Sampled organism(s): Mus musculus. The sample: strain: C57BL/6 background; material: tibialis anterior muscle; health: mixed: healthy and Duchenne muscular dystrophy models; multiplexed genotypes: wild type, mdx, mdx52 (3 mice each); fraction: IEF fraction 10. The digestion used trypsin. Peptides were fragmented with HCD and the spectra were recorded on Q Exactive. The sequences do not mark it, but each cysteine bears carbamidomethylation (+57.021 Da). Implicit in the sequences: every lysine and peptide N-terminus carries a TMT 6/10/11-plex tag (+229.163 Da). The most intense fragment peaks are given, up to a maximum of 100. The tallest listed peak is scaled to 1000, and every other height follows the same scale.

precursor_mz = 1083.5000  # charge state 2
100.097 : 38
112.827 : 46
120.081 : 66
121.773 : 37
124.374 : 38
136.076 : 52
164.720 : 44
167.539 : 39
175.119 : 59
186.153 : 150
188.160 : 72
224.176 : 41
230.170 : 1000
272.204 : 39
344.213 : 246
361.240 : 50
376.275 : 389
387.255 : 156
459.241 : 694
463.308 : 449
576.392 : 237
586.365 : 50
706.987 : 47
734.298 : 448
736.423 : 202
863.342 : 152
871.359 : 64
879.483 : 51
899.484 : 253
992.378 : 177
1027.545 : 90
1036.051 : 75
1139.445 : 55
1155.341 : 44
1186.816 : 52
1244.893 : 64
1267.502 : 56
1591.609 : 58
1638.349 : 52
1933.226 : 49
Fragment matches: 120.081 = immonium F, 136.076 = immonium Y, 230.170 = intact tag, 344.213 = b1, 376.275 = y1, 459.241 = b2, 463.308 = y2, 576.392 = y3, 734.298 = b4, 736.423 = y4, 863.342 = b5, 899.484 = y5, 992.378 = b6, 1027.545 = y6, 1139.445 = b7, 1267.502 = b8
Peptide call: NDCDEEFQYCLSK (99%)
Calculated monoisotopic mass: 2164.9811 Da; Matched intensity: 76%; Cleavages seen: 11 of 12; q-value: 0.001; Organism: Mus musculus; Observed mass: 2164.985 Da